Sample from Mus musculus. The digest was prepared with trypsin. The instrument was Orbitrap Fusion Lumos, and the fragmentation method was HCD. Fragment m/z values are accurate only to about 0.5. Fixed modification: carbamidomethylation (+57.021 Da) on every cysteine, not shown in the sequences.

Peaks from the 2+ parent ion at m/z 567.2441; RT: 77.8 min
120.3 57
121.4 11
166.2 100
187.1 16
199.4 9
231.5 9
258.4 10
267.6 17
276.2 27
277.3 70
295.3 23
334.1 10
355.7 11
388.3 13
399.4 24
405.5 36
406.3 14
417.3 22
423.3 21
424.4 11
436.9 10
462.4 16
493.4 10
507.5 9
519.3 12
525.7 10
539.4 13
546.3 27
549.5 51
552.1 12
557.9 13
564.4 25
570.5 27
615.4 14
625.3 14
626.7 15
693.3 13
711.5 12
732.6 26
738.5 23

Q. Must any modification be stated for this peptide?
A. The answer is no.

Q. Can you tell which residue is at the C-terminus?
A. F, phenylalanine.

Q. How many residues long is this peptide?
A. Peptide length = 9 residues.

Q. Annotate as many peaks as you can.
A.
166.2  y1 +F
295.3  y2 +E
423.3  y3 +Q
570.5  y4 +F
187.1  b2 +AD
417.3  b4 +TE
564.4  b5 +F
711.5  b6 +F
277.3  y2-H2O
546.3  b5-H2O
120.3  Imm-F

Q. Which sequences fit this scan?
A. ADTEFFQEF
Est. probability: 0.99

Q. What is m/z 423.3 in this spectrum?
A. Ion: y3. m/z: 423.3. Corresponds to the last 3 residues (QEF), charge 1+.